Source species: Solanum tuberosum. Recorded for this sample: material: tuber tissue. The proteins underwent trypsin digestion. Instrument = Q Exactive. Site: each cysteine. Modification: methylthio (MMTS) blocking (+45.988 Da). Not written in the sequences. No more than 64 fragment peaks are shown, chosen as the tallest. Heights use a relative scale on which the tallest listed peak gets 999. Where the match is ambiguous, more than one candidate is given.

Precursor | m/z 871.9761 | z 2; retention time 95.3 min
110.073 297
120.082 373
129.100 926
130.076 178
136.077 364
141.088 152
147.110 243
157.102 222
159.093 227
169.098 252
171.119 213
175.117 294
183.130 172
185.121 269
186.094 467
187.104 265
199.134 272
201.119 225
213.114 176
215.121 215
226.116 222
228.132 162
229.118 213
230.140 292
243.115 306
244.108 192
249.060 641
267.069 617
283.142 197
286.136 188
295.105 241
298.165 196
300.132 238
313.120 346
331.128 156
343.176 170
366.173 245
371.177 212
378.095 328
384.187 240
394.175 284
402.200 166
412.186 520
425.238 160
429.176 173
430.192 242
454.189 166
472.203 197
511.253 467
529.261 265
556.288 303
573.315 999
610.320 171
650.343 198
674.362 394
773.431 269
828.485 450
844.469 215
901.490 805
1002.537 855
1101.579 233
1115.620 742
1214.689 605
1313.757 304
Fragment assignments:
  573.315 y5
  1002.537 y10
  901.490 y9
  1115.620 y11
  1214.689 y12
  412.186 b5-H2O
  511.253 b6-H2O
  674.362 y6
  120.082 Imm-F
  1313.757 y13
  556.288 y5-NH3
  175.117 y1
  773.431 y7
  529.261 b6
  430.192 b5
  844.469 y8
  610.320 b7-H2O
  402.200 a5
  228.132 GAV internal
  331.128 b4
What it could be:
1. EGGSVVVLTGAVTPPGFR (confidence 99%)
Modified residues: none; Molecular formula: C78H127N21O24; Monoisotopic mass: 1741.9363 Da; Error: +0.8 ppm; Bond coverage: 11 of 17; Neutral mass: 1741.938 Da